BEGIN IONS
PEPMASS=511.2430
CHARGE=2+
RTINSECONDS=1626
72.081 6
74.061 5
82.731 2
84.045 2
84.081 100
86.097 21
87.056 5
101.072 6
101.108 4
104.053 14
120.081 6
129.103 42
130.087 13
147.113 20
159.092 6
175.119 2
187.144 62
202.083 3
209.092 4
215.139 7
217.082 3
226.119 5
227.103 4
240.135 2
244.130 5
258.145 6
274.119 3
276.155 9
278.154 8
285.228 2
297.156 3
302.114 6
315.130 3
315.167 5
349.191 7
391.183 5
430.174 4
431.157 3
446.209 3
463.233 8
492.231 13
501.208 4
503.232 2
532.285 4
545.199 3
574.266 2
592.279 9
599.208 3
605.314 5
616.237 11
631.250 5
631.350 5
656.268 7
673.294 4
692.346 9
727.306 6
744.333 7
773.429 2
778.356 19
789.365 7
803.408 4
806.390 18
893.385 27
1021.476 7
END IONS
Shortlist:
  KDWENAMK: near certain
Modified residues: none
Formula: C44H68N12O14S
Theoretical neutral mass: 1020.4699 Da
Precursor error: +1.5 ppm
Share of listed intensity explained: 58%
Backbone bonds with an ion: 7 of 7
Protein: Tetratricopeptide repeat protein (FUT82_07230, A0A0B7GUI4)
Position in protein: 114-121
Matched peaks: E-H2O immonium 84.045, K-NH3 immonium 84.081, N immonium 87.056, a1 101.108, M immonium 104.053, y1-H2O 129.103, y1-NH3 130.087, y1 147.113, W immonium 159.092, b2-H2O 226.119, b2-NH3 227.103, b2 244.130, y2 278.154, internal ENA 315.130, y3 349.191, internal WEN 430.174, internal DWE 431.157, y4-NH3 446.209, y4 463.233, internal WENA 501.208, internal DWEN 545.199, y5-H2O 574.266, y5 592.279, b5-NH3 656.268, b5 673.294, b6-NH3 727.306, b6 744.333, y6 778.356, y7 893.385, precursor 1021.476
Likely interfering peptide: TLNSITDEK (2+, m/z 510.76): b2 215.139, y2 276.155, y3 391.183, y4 492.231, y5 605.314, y6 692.346, y7 806.390

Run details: The sample: organism: Treponema phagedenis; material: cell pellet. Digestion protease: trypsin. The instrument in this experiment was Q Exactive.